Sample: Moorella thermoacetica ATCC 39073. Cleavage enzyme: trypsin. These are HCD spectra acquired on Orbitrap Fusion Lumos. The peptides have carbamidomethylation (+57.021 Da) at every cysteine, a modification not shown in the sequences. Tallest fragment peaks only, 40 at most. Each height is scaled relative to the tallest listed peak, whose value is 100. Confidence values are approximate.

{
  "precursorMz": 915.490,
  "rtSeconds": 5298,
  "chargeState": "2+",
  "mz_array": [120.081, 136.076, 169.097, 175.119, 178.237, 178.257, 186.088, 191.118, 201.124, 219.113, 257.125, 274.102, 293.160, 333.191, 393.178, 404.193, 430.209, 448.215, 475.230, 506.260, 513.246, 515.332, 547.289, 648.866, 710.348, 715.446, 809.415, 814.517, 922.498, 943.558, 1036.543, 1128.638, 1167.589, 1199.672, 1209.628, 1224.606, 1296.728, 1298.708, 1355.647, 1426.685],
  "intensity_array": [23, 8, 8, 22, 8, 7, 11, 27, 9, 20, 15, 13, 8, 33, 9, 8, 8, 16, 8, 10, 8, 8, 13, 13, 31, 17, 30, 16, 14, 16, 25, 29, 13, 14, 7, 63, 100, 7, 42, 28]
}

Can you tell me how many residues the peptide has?
Peptide length = 17 residues.

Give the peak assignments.
y1 +R at 175.119, y4 +NLL at 515.332, y6 +TV at 715.446, y7 +V at 814.517, y8 +E at 943.558, y10 +GQ at 1128.638, y11 +A at 1199.672, y12 +P at 1296.728, y12++ at 648.866, b2 +LS at 201.124, int AGQ at 257.125, int SEG at 274.102, F immonium at 120.081

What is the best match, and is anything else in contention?
1) LSEGFPAGQEVTVNLLR, probability 99%

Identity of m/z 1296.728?
m/z 1296.728 corresponds to y12, i.e. the last 12 residues (PAGQEVTVNLLR), charge 1+.

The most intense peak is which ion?
At m/z 1296.728: y12, corresponding to the last 12 residues (PAGQEVTVNLLR), charge 1+.

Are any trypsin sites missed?
Count: 0.

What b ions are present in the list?
b2.